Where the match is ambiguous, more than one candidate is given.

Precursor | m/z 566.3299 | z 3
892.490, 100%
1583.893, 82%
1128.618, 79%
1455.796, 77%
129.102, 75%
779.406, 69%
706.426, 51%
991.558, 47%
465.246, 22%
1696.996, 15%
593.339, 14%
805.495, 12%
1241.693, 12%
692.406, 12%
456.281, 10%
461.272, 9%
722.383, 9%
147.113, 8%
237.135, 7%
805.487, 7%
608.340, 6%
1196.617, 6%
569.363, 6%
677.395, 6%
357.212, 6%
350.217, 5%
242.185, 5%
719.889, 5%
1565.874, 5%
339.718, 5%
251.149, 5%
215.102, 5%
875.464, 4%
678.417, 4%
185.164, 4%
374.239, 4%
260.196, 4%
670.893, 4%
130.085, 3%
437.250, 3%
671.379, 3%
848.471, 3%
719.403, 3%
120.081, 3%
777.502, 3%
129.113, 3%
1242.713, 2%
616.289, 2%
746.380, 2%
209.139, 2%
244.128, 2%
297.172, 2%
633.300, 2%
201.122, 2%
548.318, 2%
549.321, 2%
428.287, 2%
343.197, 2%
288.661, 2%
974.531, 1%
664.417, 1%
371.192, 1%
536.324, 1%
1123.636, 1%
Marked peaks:
- 147.113: y1+
- 260.196: y2+
- 374.239: y3+
- 461.272: y4+
- 608.340: y5+
- 722.383: y6+
- 779.406: y7+
- 892.490: y8+
- 991.558: y9+
- 1128.618: y10+
- 1241.693: y11+
- 670.893: y12++
- 1455.796: y13+
- 1583.893: y14+
- 242.185: b2+
- 357.212: b3+
- 456.281: b4+
- 569.363: b5+
- 706.426: b6+
- 805.495: b7+
- 719.403: b13++
- 129.102: y1-H2O+
- 130.085: y1-NH3+
- 875.464: y8-NH3+
- 974.531: y9-NH3+
- 719.889: y13-NH3++
- 1565.874: y14-H2O+
- 536.324: b10-H2O++
- 428.287: a4+
- 777.502: a7+
- 209.139: HV-CO internal
- 215.102: DV internal
- 237.135: HV internal
- 244.128: KD internal
- 251.149: IH internal
- 343.197: KDV internal
- 350.217: VIH internal
- 465.246: DVIH internal
- 120.081: Imm-F
Top hit: IKDVIHVLGNFSNLK (near certain)
Modified residues: none; Theoretical neutral mass: 1695.9672 Da; Precursor error: +0.4 ppm; From protein: 25S rRNA (Cytosine-C(5))-methyltransferase nop2 (LOC113505801, A0A7E5WUC3); Protein positions: 281-295; Precursor neutral mass: 1695.968 Da

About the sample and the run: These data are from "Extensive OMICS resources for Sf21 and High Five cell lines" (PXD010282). The study's record names Spodoptera frugiperda and Trichoplusia ni. Sample conditions: strain: High Five; material: cells; extract: tryptic peptides, high pH reversed-phase prefractionated; method: MaxQuant Andromeda peak list, HCD FTMS. The enzyme used for digestion was trypsin. Where isotope peaks gave a fragment's charge, it was converted to its singly charged m/z.